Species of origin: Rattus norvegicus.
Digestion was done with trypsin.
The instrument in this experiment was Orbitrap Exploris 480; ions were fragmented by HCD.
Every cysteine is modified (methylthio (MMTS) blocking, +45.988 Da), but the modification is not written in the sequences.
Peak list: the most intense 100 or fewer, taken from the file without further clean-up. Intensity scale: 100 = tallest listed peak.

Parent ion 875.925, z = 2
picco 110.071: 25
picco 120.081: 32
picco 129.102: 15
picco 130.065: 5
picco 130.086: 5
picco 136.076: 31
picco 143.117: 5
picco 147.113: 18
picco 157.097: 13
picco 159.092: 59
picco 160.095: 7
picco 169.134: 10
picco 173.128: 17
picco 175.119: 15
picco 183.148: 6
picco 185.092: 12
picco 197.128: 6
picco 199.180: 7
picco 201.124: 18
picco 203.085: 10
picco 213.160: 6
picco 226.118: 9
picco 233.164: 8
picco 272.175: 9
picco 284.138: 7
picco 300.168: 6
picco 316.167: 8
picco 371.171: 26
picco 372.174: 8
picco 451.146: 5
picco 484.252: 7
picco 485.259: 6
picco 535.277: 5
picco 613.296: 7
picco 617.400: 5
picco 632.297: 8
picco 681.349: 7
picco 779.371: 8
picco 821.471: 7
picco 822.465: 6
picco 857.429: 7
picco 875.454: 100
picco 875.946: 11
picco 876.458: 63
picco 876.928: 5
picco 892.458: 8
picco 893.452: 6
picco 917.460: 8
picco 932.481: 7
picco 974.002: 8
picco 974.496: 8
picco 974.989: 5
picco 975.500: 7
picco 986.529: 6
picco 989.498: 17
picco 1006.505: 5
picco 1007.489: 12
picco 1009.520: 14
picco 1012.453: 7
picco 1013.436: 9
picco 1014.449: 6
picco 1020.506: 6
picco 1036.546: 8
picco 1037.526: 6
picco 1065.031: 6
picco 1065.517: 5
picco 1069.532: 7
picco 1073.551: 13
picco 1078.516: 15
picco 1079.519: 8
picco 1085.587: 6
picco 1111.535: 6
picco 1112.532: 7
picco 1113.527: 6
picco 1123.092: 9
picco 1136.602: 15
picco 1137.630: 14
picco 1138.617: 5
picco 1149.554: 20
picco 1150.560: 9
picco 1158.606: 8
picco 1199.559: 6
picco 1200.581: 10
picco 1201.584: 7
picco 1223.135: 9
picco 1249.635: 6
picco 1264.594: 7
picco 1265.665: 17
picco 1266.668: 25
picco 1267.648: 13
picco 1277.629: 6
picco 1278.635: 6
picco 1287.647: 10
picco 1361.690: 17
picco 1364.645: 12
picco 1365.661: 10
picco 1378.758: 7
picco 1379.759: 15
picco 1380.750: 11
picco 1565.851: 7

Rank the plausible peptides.
- SLWSQAADLFEAEGAR 0.99

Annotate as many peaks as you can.
mz,ion
120.081,immonium F
159.092,immonium W
160.095,immonium W M+1
173.128,a2
175.119,y1
201.124,b2
632.297,y6
779.371,y7
892.458,y8
1007.489,y9
1078.516,y10
1079.519,y10 M+1
1149.554,y11
1150.560,y11 M+1
1277.629,y12
1278.635,y12 M+1
1364.645,y13

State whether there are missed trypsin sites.
The peptide contains none.

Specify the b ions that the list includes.
b2.

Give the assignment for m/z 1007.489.
m/z 1007.489 is identified as y9, representing the last 9 residues (DLFEAEGAR), charge 1+.

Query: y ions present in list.
y1, y6, y7, y8, y9, y10, y11, y12 and y13.